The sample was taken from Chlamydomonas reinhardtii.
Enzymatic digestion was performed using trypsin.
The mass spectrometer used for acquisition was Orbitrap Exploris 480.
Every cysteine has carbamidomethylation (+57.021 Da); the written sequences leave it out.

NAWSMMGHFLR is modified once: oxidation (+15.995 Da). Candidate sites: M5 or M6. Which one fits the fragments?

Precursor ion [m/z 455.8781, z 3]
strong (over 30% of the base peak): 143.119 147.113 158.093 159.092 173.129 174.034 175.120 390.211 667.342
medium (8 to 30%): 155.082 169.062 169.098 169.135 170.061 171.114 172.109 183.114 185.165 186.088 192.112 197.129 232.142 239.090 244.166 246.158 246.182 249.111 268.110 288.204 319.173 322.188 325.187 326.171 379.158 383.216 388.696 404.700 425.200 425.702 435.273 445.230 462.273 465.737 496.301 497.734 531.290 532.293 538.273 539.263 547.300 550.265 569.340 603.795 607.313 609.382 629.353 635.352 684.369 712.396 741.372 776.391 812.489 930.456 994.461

The fragment evidence, y(6)++ at 388.696 and y(6) at 776.391, agrees with M6 but not with M5. NAWSMM[+15.9949]GHFLR, with M6 as the site.

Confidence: near certain, 99%
Peak assignments: y(1) +R at 175.120, y(2) +L at 288.204, y(3) +F at 435.273, y(5) +GH at 629.353, y(6) +M[+15.9949] at 776.391, y(6)++ at 388.696, y(8) +SM at 994.461, y(8)++ at 497.734, b(2) +NA at 186.088, y(6)-CH4SO at 712.396, y(8)-CH4SO++ at 465.737, b(2)-NH3 at 169.062, a(2) at 158.093, imm. W at 159.092